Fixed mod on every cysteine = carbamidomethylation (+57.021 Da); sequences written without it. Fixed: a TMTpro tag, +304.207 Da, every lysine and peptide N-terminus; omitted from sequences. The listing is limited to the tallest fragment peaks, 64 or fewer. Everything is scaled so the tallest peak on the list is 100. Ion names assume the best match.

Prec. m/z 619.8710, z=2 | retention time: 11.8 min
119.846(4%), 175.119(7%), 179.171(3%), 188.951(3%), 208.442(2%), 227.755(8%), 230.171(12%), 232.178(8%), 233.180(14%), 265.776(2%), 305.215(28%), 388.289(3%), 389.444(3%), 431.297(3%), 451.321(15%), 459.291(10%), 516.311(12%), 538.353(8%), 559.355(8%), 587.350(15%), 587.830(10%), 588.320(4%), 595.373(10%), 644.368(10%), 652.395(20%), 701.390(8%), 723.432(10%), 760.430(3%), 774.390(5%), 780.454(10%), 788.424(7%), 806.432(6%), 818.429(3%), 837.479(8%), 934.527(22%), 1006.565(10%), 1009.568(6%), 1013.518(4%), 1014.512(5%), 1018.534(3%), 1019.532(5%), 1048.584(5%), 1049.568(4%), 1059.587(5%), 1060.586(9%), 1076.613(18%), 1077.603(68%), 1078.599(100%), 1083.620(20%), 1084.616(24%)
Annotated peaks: 305.215 (intact tag), 431.297 (a2), 451.321 (y1), 459.291 (b2), 516.311 (b3), 538.353 (y2), 559.355 (a4), 587.350 (b4), 595.373 (y3), 644.368 (b5), 652.395 (y4), 701.390 (b6), 723.432 (y5), 760.430 (a7), 780.454 (y6), 788.424 (b7), 837.479 (y7)
Peptide: PGGAGGSK, 0.99
Chemical formula: C41[13C]14H93N11[15N]4O16; Mass error: -0.1 ppm; Share of listed intensity explained: 31%; Protein match: Cullin-4A (CUL4A, Q13619); Position in protein: 34-41; Taxon: Homo sapiens; Measured neutral mass: 1237.727 Da; Residues whose order the peaks leave open: none

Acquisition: Species sampled: Homo sapiens. Conditions of this sample: material: cells. The digesting enzyme was trypsin. Fragmentation by HCD.